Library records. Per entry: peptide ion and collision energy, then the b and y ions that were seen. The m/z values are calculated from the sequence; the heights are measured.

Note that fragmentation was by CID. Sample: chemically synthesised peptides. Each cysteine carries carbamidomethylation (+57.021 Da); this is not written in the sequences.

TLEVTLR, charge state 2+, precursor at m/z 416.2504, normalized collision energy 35
(175.119, 205) "y1+"
(215.139, 3601) "b2+"
(288.203, 308) "y2+"
(309.184, 152) "y5++"
(344.182, 1091) "b3+"
(365.727, 223) "y6++"
(389.251, 1225) "y3+"
(443.250, 471) "b4+"
(488.319, 2065) "y4+"
(544.298, 90) "b5+"
(617.362, 9999) "y5+"
(657.382, 46) "b6+"
(730.446, 56) "y6+"

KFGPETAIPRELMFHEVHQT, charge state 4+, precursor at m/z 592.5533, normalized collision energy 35
(167.100, 4) "b3++"
(193.095, 17) "y3++"
(242.629, 172) "y4++"
(248.124, 573) "y2+"
(276.171, 406) "b2+"
(280.147, 59) "b5++"
(307.151, 51) "y5++"
(330.671, 169) "b6++"
(333.192, 204) "b3+"
(343.492, 193) "y8+++"
(366.190, 425) "b7++"
(366.542, 425) "b10+++"
(375.680, 579) "y6++"
(381.187, 222) "y9+++"
(385.183, 583) "y3+"
(422.732, 235) "b8++"
(424.201, 282) "y10+++"
(430.245, 461) "b4+"
(447.250, 386) "b12+++"
(449.214, 505) "y7++"
(471.258, 437) "b9++"
(476.235, 553) "y11+++"
(484.251, 1028) "y4+"
(508.586, 538) "y12+++"
(514.735, 612) "y8++"
(546.280, 447) "y13+++"
(549.309, 1278) "b10++"
(559.287, 2272) "b5+"
(569.959, 1037) "y14+++"
(571.277, 2387) "y9++"
(585.640, 117) "b15+++"
(603.642, 874) "y15+++"
(613.294, 1307) "y5+"
(635.798, 258) "y10++"
(646.656, 529) "y16+++"
(660.335, 392) "b6+"
(670.372, 1511) "b12++"
(707.363, 9999) "b18+++"
(731.372, 1061) "b7+"
(735.892, 2267) "b13++"
(750.049, 3462) "b19+++"
(750.353, 3462) "y6+"
(762.375, 3125) "y12++"
(809.427, 4350) "b14++"
(818.917, 696) "y13++"
(844.456, 260) "b8+"
(854.435, 1653) "y14++"
(877.956, 315) "b15++"
(897.421, 516) "y7+"
(904.959, 1774) "y15++"
(941.509, 73) "b9+"
(942.477, 943) "b16++"
(969.481, 705) "y16++"
(992.011, 3242) "b17++"
(1018.007, 411) "y17++"
(1028.462, 101) "y8+"
(1046.518, 289) "y18++"
(1060.541, 264) "b18++"
(1097.610, 31) "b10+"
(1124.570, 5) "b19++"
(1141.546, 54) "y9+"
(1226.653, 11) "b11+"
(1270.589, 17) "y10+"
(1426.690, 10) "y11+"
(1470.777, 9) "b13+"
(1523.742, 7) "y12+"
(1617.846, 6) "b14+"
(1707.864, 10) "y14+"

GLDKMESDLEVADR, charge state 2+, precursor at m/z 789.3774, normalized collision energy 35
(286.140, 129) "b3+"
(290.146, 309) "y2+"
(361.183, 1124) "y3+"
(381.179, 46) "b7++"
(414.235, 823) "b4+"
(460.251, 1937) "y4+"
(495.234, 93) "b9++"
(517.243, 127) "y9++"
(545.275, 2800) "b5+"
(589.294, 1345) "y5+"
(609.290, 57) "b11++"
(646.811, 3208) "y11++"
(674.318, 3371) "b6+"
(702.322, 4672) "b13++"
(702.378, 4672) "y6+"
(704.325, 3974) "y12++"
(761.350, 1578) "b7+"
(817.405, 2074) "y7+"
(876.377, 2052) "b8+"
(904.437, 6620) "y8+"
(989.461, 1107) "b9+"
(1033.480, 9999) "y9+"
(1118.503, 1481) "b10+"
(1164.520, 9818) "y10+"
(1217.572, 1202) "b11+"
(1288.609, 376) "b12+"
(1292.615, 301) "y11+"
(1403.636, 1599) "b13+"
(1407.642, 226) "y12+"
(1520.726, 6) "y13+"

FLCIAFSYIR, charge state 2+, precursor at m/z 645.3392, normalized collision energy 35
(261.160, 1265) "b2+"
(288.203, 803) "y2+"
(343.187, 33) "y5++"
(378.706, 78) "y6++"
(421.190, 5317) "b3+"
(435.248, 118) "y7++"
(451.266, 2468) "y3+"
(515.263, 8832) "y8++"
(534.274, 2910) "b4+"
(538.298, 4831) "y4+"
(571.805, 757) "y9++"
(605.312, 5698) "b5+"
(685.367, 9433) "y5+"
(752.380, 2629) "b6+"
(756.404, 9999) "y6+"
(839.412, 1676) "b7+"
(869.488, 6596) "y7+"
(1002.475, 780) "b8+"
(1029.519, 7953) "y8+"
(1115.559, 1063) "b9+"
(1142.603, 222) "y9+"

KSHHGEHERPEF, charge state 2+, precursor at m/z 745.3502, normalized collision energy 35
(353.193, 544) "b3+"
(392.182, 1360) "y3+"
(472.217, 671) "y7++"
(490.252, 821) "b4+"
(547.274, 461) "b5+"
(548.283, 2370) "y4+"
(549.763, 363) "b9++"
(569.257, 4992) "y9++"
(598.289, 418) "b10++"
(637.787, 9999) "y10++"
(662.811, 5034) "b11++"
(676.316, 2946) "b6+"
(677.325, 1507) "y5+"
(681.303, 7646) "y11++"
(814.384, 3418) "y6+"
(942.418, 2866) "b8+"
(943.427, 605) "y7+"
(1000.448, 6884) "y8+"
(1098.519, 1402) "b9+"
(1137.507, 5571) "y9+"
(1274.566, 1449) "y10+"